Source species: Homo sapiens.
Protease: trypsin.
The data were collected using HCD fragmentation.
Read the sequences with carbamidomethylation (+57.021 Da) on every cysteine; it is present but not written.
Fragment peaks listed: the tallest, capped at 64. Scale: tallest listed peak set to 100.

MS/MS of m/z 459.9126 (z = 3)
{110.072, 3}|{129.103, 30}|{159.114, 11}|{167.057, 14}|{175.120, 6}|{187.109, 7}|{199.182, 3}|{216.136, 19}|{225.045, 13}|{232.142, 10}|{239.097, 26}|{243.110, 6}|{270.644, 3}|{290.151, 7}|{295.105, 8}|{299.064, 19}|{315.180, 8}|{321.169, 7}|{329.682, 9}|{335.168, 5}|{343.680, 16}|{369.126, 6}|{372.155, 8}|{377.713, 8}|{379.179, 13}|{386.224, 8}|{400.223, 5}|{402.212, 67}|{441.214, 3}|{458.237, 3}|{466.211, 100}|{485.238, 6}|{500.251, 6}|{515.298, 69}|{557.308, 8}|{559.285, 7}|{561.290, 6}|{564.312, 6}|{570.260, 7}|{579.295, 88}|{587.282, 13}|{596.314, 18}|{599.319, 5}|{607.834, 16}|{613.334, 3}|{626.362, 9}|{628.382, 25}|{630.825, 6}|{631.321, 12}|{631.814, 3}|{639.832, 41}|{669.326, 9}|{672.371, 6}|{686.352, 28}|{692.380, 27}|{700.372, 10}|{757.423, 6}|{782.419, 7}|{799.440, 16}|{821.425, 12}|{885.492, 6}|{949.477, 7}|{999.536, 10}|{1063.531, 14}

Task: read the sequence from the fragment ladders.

The precursor at m/z 459.9126, charge 3+, has a neutral mass of 1376.716 Da.

From a start of water plus a proton (19.018), the y ions read from the C-terminal end:
y1 175.120: +156.102 = R
y2 232.142: +57.022 = G
y3 379.179: +147.037 = M(+15.99)
y4 466.211: +87.032 = S
y5 579.295: +113.084 = L/I
y6 692.380: +113.085 = L/I
y7 821.425: +129.045 = E
y8 949.477: +128.052 = Q
y9 1063.531: +114.054 = N
MH+ - last y ion: 314.19 = maybe K + W; order not shown

For the b series, read from the N-terminus and start from a proton (1.007):
b2 187.109: +186.102 = maybe S + V; order not shown
b(n) 557.308: +370.199 = a gap of unknown composition
b(n) 686.352: +129.044 = E
b(n) 799.440: +113.088 = L/I

Joining the ladders at b 187.109 and y 1063.531: 128.09 = K

Combined: {186.102}KNQELLSM(ox)GR. These steps give only the mass of each gap. L is written for L/I.

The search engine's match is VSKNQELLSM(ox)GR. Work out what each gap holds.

Gap 186.102 -> VS (186.100)
The whole peptide comes to 1376.708 Da, against 1376.716 measured.

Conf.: 99%
Fragment ions:
175.12,y1
232.14,y2
379.18,y3
466.21,y4
579.30,y5
290.15,y5(2+)
692.38,y6
821.43,y7
949.48,y8
1063.53,y9
596.31,y10(2+)
639.83,y11(2+)
187.11,b2
557.31,b5
686.35,b6
343.68,b6(2+)
799.44,b7
400.22,b7(2+)
315.18,y3-64
515.30,y5-64
561.29,y5-18
628.38,y6-64
757.42,y7-64
402.21,y7-18(2+)
999.54,y9-64
564.31,y10-64(2+)
607.83,y11-64(2+)
630.83,y11-18(2+)
631.32,y11-17(2+)
270.64,b5-17(2+)
669.33,b6-17
335.17,b6-17(2+)
159.11,a2
216.14,int(SK)
243.11,int(NQ)
372.16,int(NQE)
458.24,int(SKNQ)
485.24,int(NQEL)
500.25,int(KNQE)